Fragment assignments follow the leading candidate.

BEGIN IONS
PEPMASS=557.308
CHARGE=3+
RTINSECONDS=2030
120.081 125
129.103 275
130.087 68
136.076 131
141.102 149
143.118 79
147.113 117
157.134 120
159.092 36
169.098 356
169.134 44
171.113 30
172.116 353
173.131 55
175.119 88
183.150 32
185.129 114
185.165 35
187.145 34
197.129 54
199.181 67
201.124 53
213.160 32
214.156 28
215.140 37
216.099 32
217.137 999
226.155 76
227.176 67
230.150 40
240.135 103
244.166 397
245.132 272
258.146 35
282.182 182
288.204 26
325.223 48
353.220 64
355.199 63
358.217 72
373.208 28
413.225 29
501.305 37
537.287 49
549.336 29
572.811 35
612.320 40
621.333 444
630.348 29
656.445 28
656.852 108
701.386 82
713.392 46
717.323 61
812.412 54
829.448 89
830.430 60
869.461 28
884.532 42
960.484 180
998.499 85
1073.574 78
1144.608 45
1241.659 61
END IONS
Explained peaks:
y(1)	147.113
y(2)	244.166
y(3)	373.208
y(4)	501.305
y(5)	630.348
y(6)	701.386
y(7)	829.448
y(8)	960.484
y(9)	1073.574
y(9)^2	537.287
y(10)	1144.608
y(10)^2	572.811
y(11)	1241.659
y(11)^2	621.333
y(12)^2	656.852
y(13)^2	713.392
b(2)	245.132
b(3)	358.217
y(1)-H2O	129.103
y(1)-NH3	130.087
y(2)-H2O	226.155
y(3)-H2O	355.199
y(7)-NH3	812.412
a(2)	217.137
int AP-CO	141.102
int LA-CO	157.134
int AP	169.098
int LA	185.129
int IL-CO	199.181
int IL	227.176
int EK-CO	230.150
int APA	240.135
int EK	258.146
int LAP	282.182
int LAPA	353.220
int PAIM	413.225
int PAIMQA	612.320
Best match: MILAPAIMQAEKEPK
Estimated confidence: 99%
Molecular formula: C74H128N18O21S2
Explained intensity: 75%
Backbone bonds with an ion: 13 of 14
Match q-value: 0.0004
Observed mass: 1668.902 Da
Cleavage: one end was not made by the enzyme
Order not shown by the fragments: M1-I2

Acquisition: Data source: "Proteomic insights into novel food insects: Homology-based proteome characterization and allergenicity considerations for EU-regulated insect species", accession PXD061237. Recorded for this sample: material: dried whole insect powder. Digestion was done with trypsin. Tandem mass spectra were obtained on Q Exactive HF.